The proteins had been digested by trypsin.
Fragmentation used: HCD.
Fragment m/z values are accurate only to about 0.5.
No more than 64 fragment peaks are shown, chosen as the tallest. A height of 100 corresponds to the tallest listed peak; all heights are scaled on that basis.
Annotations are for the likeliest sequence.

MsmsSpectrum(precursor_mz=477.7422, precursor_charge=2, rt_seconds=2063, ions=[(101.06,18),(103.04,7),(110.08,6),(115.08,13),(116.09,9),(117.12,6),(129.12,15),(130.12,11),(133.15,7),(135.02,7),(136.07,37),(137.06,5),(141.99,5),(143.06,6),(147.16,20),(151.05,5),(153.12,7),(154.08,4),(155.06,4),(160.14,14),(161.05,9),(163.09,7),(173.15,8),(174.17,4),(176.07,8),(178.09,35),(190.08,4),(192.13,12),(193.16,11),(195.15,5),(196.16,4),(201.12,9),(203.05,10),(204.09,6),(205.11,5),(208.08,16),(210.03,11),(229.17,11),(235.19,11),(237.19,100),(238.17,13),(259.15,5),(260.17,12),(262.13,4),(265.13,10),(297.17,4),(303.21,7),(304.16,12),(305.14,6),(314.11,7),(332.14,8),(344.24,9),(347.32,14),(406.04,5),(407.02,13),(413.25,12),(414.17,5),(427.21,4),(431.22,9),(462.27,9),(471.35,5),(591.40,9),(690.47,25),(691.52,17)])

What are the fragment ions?
a2 237.19, imm Y 136.07, y6 690.47, y1 147.16, y1-H2O 129.12, y3 347.32, y2 260.17, b2 265.13, y4 462.27, y5 591.40, y7^2 427.21

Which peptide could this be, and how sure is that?
TYVEDSIK
Estimated probability: 99%

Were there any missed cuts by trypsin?
Zero missed sites.

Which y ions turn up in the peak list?
y1, y2, y3, y4, y5, y6 and y7.